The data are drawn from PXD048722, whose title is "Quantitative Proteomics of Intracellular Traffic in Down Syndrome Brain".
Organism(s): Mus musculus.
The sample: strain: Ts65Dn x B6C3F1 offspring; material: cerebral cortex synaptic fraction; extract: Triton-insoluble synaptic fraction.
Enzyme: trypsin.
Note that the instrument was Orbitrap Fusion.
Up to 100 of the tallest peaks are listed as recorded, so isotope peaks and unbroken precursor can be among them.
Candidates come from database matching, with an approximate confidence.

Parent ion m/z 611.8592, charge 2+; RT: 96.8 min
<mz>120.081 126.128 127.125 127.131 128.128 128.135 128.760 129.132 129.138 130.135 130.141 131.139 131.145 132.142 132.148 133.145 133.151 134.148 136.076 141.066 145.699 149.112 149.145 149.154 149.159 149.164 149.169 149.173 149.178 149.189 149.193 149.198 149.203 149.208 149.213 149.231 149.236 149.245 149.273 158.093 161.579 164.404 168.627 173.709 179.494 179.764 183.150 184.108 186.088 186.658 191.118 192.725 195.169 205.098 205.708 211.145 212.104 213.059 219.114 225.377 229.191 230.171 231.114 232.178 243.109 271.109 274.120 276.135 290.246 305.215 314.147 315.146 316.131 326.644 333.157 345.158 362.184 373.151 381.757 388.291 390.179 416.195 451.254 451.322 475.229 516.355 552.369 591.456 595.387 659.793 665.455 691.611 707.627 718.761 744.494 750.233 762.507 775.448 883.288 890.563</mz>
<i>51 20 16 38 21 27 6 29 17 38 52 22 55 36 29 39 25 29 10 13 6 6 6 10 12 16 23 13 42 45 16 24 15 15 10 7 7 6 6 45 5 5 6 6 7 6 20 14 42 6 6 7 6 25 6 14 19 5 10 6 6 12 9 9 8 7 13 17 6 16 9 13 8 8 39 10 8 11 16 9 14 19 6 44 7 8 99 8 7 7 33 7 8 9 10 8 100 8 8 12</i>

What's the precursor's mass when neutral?
Mass (neutral) 1221.704 Da, computed as (m/z − 1.00728) × 2.

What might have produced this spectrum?
1. NAFGAPLTK(+304.21), 99%

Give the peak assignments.
- 451.32: y1
- 552.37: y2
- 665.46: y3
- 762.51: y4
- 381.76: y4²⁺
- 890.56: y6
- 186.09: b2
- 333.16: b3
- 390.18: b4
- 744.49: y4-H2O
- 315.15: b3-H2O
- 316.13: b3-NH3
- 373.15: b4-NH3
- 158.09: a2
- 362.18: a4
- 183.15: internal PL-CO
- 191.12: internal AF-CO
- 205.10: internal FG
- 211.15: internal PL
- 219.11: internal AF
- 276.14: internal AFG
- 120.08: immonium F
- 305.22: tag ion
- 126.13: reporter ion
- 127.13: reporter ion
- 127.13: reporter ion
- 128.13: reporter ion
- 128.14: reporter ion
- 129.13: reporter ion
- 129.14: reporter ion
- 130.14: reporter ion
- 130.14: reporter ion
- 131.14: reporter ion
- 131.15: reporter ion
- 132.14: reporter ion
- 132.15: reporter ion
- 133.15: reporter ion
- 133.15: reporter ion
- 134.15: reporter ion

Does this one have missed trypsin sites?
There are none.